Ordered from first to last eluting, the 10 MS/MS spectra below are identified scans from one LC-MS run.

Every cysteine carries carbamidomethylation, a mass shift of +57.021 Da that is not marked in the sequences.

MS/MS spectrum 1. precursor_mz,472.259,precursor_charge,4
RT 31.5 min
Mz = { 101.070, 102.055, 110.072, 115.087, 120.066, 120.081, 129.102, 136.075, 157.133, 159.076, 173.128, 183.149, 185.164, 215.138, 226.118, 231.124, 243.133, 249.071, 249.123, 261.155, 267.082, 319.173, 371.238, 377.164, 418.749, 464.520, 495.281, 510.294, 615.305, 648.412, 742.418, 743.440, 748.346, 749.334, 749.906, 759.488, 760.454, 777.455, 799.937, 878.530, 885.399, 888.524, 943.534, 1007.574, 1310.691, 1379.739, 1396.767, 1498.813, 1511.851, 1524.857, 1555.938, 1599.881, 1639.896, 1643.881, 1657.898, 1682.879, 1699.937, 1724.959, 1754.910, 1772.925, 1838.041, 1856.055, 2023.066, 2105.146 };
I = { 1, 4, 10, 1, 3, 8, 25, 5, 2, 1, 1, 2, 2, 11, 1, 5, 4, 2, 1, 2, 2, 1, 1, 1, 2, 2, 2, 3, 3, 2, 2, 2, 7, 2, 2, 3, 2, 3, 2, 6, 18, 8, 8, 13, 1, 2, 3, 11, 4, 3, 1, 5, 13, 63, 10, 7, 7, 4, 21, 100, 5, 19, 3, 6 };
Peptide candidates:
1. IEFTRILKHGAKDKDD - strong, 90%
Intensity explained: 53%
Order not shown by the fragments: F3-K8, G10-D13
Matched peaks:
102.055: Imm-E
110.072: Imm-H
120.081: Imm-F
215.138: a_2
243.133: b_2
249.071: y_2
249.123: internal FT
371.238: internal TRI
377.164: y_3
742.418: b_6-H2O
748.346: y_7
885.399: y_8
1643.881: y_14
1754.910: y_15-H2O
1772.925: y_15

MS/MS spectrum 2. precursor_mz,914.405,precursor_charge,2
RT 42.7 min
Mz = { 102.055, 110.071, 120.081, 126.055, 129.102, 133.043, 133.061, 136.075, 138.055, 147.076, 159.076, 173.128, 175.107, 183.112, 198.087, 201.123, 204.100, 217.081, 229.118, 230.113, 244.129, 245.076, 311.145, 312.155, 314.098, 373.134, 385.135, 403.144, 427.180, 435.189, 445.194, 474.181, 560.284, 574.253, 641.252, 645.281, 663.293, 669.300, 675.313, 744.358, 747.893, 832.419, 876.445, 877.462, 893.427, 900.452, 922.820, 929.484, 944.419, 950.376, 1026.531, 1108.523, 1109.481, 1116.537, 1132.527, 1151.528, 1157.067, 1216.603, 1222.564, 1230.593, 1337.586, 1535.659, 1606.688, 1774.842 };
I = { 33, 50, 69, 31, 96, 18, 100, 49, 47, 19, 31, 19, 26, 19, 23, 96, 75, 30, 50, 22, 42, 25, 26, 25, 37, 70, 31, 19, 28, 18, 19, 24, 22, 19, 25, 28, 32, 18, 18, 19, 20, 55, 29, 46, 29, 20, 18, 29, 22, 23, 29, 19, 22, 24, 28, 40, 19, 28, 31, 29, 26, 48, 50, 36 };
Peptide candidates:
1. EVTDFAKTCVADESAAN - very strong, 99%
Intensity explained: 40%
Protein's organism: Mus musculus
Order not shown by the fragments: E1-V2, T3-D4, F5-A6, K7-V10, E13-A15
Matched peaks:
102.055: a_1
120.081: Imm-F
133.043: Imm-C(cam)
133.061: y_1
201.123: a_2
204.100: y_2
229.118: b_2
230.113: internal SAA
312.155: b_3-H2O
403.144: internal ADES
427.180: b_4-H2O
445.194: b_4
474.181: y_5-NH3
574.253: b_5-H2O
645.281: b_6-H2O
663.293: b_6
669.300: b_12^2+
1151.528: b_10
1222.564: b_11
1337.586: b_12
1535.659: b_14-H2O
1606.688: b_15-H2O

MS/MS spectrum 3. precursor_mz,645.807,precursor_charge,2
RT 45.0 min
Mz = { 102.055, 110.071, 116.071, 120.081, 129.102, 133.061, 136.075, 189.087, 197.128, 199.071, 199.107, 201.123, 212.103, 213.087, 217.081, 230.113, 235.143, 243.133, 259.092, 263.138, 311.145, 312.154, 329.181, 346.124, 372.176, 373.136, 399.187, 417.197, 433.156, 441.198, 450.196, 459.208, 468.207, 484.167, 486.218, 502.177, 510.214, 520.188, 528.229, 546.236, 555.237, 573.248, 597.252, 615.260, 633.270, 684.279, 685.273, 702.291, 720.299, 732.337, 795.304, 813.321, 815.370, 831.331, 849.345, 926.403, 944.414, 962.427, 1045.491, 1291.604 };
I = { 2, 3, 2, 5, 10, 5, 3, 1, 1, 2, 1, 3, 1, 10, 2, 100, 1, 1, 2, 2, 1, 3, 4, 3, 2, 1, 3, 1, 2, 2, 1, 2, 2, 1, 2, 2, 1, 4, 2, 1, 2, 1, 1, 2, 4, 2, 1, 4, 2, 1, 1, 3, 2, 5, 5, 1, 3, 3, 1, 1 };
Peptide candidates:
1. ESISSSEEIVPN - very strong, 99%
Intensity explained: 72%
Protein's organism: Bos taurus
Order not shown by the fragments: E1-S2, I3-S4, S5-E7
Matched peaks:
102.055: a_1
133.061: y_1
189.087: a_2
197.128: internal VP
199.071: b_2-H2O
201.123: internal SI
212.103: y_2-H2O
213.087: y_2-NH3
217.081: b_2
230.113: y_2
243.133: internal EI
259.092: internal EE
312.154: b_3-H2O
329.181: y_3
346.124: internal SEE
372.176: internal EEI
399.187: b_4-H2O
417.197: b_4
433.156: internal SSEE
459.208: internal SEEI
486.218: b_5-H2O
573.248: b_6-H2O
702.291: b_7-H2O
720.299: b_7
831.331: b_8-H2O
849.345: b_8
944.414: b_9-H2O
962.427: b_9

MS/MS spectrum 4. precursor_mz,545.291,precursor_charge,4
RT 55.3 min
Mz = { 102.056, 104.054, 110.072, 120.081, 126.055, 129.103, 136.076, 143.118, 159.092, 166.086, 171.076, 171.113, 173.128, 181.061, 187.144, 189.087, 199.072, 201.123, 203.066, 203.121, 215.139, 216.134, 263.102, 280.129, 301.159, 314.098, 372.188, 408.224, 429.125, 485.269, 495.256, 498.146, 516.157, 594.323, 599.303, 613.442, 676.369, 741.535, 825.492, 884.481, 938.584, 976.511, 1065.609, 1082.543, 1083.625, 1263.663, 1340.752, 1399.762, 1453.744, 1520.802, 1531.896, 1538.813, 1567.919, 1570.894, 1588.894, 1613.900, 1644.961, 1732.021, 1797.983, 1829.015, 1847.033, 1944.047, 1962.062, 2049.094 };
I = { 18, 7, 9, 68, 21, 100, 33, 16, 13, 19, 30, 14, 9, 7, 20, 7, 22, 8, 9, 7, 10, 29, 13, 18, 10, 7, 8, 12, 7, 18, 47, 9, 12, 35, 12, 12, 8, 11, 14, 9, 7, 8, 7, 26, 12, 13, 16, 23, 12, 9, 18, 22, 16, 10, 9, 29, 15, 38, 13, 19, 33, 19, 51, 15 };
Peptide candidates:
1. ESDDSILRLAKADGIVSKNF - very strong, 99%
Intensity explained: 52%
Protein's organism: Mus musculus
Order not shown by the fragments: L7-I15
Matched peaks:
102.056: a_1
120.081: Imm-F
143.118: internal GI-CO
166.086: y_1
171.113: internal GI
173.128: internal SI-CO
189.087: a_2
199.072: b_2-H2O
201.123: internal SI
203.066: internal SD
216.134: internal SK
263.102: y_2-NH3
280.129: y_2
314.098: b_3-H2O
372.188: internal KADG
408.224: y_3
429.125: b_4-H2O
495.256: y_4
516.157: b_5-H2O
594.323: y_5
1082.543: b_10-H2O
1531.896: y_14
1644.961: y_15
1732.021: y_16
1829.015: y_17-H2O
1847.033: y_17
1944.047: y_18-H2O
1962.062: y_18
2049.094: y_19

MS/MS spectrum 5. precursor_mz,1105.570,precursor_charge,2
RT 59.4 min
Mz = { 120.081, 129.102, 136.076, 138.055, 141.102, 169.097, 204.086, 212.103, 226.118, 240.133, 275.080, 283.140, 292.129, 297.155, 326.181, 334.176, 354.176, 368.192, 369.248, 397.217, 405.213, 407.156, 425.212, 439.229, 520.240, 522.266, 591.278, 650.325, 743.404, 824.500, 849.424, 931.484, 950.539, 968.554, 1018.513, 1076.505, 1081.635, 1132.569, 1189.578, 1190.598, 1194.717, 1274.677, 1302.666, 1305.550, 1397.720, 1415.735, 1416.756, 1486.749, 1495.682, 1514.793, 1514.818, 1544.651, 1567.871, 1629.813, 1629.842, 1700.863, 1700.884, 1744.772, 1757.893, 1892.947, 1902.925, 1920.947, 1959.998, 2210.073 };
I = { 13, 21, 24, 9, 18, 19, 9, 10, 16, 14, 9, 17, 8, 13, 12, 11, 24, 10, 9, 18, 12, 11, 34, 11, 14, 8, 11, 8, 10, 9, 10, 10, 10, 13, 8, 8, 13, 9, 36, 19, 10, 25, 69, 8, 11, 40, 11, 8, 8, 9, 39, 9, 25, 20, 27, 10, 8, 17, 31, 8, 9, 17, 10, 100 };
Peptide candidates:
1. LLSDRSASTSGGGILVDAGYLAS - very strong, 99%
Intensity explained: 38%
Protein's organism: Mus musculus
Order not shown by the fragments: L1-A7, S8-T9, L21-S23
Matched peaks:
136.076: Imm-Y
292.129: internal AGY
334.176: internal GYL
405.213: internal AGYL
407.156: internal DAGY
743.404: b_7
931.484: b_9
1018.513: b_10
1132.569: b_12
1189.578: b_13
1274.677: a_14
1302.666: b_14
1397.720: b_15-H2O
1415.735: b_15
1514.818: b_16
1629.842: b_17
1700.884: b_18
1757.893: b_19
1920.947: b_20

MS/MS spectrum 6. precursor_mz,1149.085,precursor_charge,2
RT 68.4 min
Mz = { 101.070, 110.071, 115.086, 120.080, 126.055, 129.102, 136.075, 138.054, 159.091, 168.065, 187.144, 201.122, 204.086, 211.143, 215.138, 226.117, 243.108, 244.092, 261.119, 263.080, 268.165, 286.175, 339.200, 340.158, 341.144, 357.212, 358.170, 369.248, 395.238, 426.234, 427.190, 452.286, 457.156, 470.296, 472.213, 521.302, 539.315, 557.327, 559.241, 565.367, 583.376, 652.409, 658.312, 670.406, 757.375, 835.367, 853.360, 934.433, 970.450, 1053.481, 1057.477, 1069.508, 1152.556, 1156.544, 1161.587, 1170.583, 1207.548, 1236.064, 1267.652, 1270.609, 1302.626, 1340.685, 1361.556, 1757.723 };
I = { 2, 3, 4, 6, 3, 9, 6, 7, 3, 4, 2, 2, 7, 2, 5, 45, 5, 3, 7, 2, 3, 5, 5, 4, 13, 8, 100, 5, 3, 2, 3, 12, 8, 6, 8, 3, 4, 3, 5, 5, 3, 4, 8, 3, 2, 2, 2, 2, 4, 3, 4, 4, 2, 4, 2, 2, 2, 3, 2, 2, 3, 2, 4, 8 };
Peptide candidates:
1. TIAALLSPYSYSTTAVVSNPQN - very strong, 99%
Intensity explained: 67%
Protein's organism: Mus musculus
Order not shown by the fragments: T1-I2, P8-S12, T13-A15, Q21-N22
Matched peaks:
101.070: Imm-Q
136.075: Imm-Y
187.144: a_2
201.122: internal LS
215.138: b_2
226.117: internal PQ
243.108: y_2-H2O
244.092: y_2-NH3
261.119: y_2
268.165: b_3-H2O
286.175: b_3
339.200: b_4-H2O
340.158: y_3-H2O
341.144: y_3-NH3
357.212: b_4
358.170: y_3
369.248: internal IAAL
427.190: internal SNPQ
452.286: b_5-H2O
470.296: b_5
472.213: y_4
559.241: y_5
565.367: b_6-H2O
583.376: b_6
658.312: y_6
670.406: b_7
757.375: y_7
1267.652: b_12

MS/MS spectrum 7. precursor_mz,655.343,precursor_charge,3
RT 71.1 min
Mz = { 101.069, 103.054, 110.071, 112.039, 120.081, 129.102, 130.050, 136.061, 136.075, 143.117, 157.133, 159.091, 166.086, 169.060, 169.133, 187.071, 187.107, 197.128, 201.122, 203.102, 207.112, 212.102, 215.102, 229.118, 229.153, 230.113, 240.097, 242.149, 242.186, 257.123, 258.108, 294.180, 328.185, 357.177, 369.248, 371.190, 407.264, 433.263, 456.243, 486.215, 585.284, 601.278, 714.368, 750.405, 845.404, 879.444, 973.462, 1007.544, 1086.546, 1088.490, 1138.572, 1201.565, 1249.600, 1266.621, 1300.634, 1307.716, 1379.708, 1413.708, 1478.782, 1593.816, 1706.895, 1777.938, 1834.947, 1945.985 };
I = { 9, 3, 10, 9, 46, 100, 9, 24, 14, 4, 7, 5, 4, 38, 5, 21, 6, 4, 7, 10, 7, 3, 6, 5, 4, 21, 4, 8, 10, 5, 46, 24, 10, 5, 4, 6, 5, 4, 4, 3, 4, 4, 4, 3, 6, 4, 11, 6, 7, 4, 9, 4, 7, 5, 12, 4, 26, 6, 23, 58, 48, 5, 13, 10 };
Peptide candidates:
1. [Acetyl]-SGALDVLQMKEEDVLKF - strong, 90%
Intensity explained: 63%
Protein's organism: Mus musculus
Order not shown by the fragments: E12-V14
Matched peaks:
101.069: Imm-Q
120.081: Imm-F
130.050: b_1
166.086: y_1
169.060: b_2-H2O
187.071: b_2
187.107: internal DV-CO
201.122: internal LD-CO
215.102: internal DV
229.118: internal LD
230.113: a_3
240.097: b_3-H2O
242.149: internal LQ
242.186: internal LK
258.108: b_3
294.180: y_2
328.185: internal LDV
357.177: internal GALD
371.190: b_4
407.264: y_3
456.243: internal DVLQ
486.215: b_5
585.284: b_6
750.405: y_6
879.444: y_7
1007.544: y_8
1138.572: y_9
1249.600: y_10-NH3
1266.621: y_10
1379.708: y_11
1478.782: y_12
1593.816: y_13
1706.895: y_14
1777.938: y_15
1834.947: y_16

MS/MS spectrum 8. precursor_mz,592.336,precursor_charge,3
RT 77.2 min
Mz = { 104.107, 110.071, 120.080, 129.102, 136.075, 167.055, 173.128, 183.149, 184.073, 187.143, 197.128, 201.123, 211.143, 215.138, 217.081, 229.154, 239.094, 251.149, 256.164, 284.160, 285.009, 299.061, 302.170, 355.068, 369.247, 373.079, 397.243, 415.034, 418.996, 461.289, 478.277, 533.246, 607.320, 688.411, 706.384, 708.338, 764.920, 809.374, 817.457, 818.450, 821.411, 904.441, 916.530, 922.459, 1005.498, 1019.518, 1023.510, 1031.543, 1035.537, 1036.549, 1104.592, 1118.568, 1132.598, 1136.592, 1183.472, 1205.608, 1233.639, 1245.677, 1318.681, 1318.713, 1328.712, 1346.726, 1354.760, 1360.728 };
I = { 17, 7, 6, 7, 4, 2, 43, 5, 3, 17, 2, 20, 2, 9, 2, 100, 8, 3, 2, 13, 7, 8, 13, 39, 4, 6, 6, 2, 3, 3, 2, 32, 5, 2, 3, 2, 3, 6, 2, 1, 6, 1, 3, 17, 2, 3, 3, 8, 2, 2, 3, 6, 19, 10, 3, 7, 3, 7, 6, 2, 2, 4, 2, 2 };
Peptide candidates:
1. SLTLTDVENLHLPLPL - strong, 90%
Intensity explained: 41%
Protein's organism: Bos taurus
Order not shown by the fragments: S1-L2, T5-L14, P15-L16
Matched peaks:
110.071: Imm-H
173.128: a_2
201.123: b_2
211.143: y_2-H2O
229.154: y_2
284.160: b_3-H2O
302.170: b_3
397.243: b_4-H2O
461.289: internal LHLP
478.277: internal NLHL
764.920: b_14-H2O^2+
1205.608: b_11-H2O
1318.713: b_12-H2O
1360.728: y_12

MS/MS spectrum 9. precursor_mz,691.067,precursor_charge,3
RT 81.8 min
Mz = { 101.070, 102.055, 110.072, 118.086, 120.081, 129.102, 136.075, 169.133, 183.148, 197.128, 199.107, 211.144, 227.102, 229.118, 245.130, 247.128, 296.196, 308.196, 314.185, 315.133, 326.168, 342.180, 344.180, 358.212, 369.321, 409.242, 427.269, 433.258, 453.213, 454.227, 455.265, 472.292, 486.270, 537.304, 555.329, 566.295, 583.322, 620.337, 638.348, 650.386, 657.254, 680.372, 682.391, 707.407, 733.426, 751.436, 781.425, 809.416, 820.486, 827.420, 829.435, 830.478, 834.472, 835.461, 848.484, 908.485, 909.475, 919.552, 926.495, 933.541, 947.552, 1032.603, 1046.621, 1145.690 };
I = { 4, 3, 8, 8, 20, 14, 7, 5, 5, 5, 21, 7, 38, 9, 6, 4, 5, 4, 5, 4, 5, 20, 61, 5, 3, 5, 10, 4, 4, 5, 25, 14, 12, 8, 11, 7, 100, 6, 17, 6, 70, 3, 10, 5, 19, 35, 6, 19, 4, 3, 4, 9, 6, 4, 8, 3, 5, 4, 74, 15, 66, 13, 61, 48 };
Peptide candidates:
1. IPPLTQTPVVVPPFLQPEV - very strong, 99%
Intensity explained: 75%
Protein's organism: Bos taurus
Order not shown by the fragments: I1-P2, L4-Q6, P13-Q16
Matched peaks:
101.070: Imm-Q
102.055: Imm-E
118.086: y_1
120.081: Imm-F
169.133: internal PV-CO
183.148: a_2
197.128: internal PV
199.107: internal TP
211.144: b_2
227.102: internal PE
229.118: y_2-H2O
245.130: internal PF
247.128: y_2
296.196: internal PVV
308.196: b_3
326.168: y_3-H2O
342.180: internal PPF
344.180: y_3
358.212: internal PFL
409.242: internal PPLT
454.227: y_4-H2O
455.265: internal PPFL
486.270: internal PFLQ
537.304: internal PPLTQ
583.322: internal PPFLQ
638.348: internal PPLTQT
650.386: b_6
680.372: internal PPFLQP
733.426: b_7-H2O
751.436: b_7
820.486: a_8
829.435: y_7
830.478: b_8-H2O
848.484: b_8
908.485: y_8-H2O
909.475: y_8-NH3
919.552: a_9
926.495: y_8
947.552: b_9
1046.621: b_10
1145.690: b_11

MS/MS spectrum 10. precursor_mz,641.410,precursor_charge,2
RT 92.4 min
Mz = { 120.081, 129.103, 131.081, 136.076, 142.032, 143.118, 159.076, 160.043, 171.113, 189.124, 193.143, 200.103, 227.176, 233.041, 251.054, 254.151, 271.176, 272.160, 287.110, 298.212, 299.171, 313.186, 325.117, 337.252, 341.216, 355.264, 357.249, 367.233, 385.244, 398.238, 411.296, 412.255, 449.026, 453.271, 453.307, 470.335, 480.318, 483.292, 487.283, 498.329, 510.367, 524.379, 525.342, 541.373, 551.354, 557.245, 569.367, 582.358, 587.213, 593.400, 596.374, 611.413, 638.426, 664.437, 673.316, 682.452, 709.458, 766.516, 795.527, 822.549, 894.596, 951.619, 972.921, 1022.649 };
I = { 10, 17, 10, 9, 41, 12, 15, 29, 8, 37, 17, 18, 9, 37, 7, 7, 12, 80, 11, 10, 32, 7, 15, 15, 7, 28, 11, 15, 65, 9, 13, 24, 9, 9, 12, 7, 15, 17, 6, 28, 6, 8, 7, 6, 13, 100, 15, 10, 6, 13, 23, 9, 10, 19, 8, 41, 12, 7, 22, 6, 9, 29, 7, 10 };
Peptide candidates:
1. SALLILALVGAAVA - very strong, 99%
Intensity explained: 48%
Protein's organism: Mus musculus
Order not shown by the fragments: S1-A2, V13-A14
Matched peaks:
131.081: a_2
159.076: b_2
171.113: y_2-H2O
189.124: y_2
200.103: internal GAA
254.151: b_3-H2O
272.160: b_3
298.212: internal ALL
299.171: internal VGAA
313.186: y_4-H2O
341.216: internal ALVG
357.249: a_4
367.233: b_4-H2O
385.244: b_4
411.296: internal ALLI
470.335: a_5
480.318: b_5-H2O
487.283: y_6
498.329: b_5
593.400: b_6-H2O
611.413: b_6
664.437: b_7-H2O
682.452: b_7
795.527: b_8
894.596: b_9
951.619: b_10
1022.649: b_11

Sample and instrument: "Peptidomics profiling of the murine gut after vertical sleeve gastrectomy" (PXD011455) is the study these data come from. The sample was obtained from Mus musculus. Which protease was used? None; the peptides were measured undigested. The mass spectrometer used for acquisition was Q Exactive.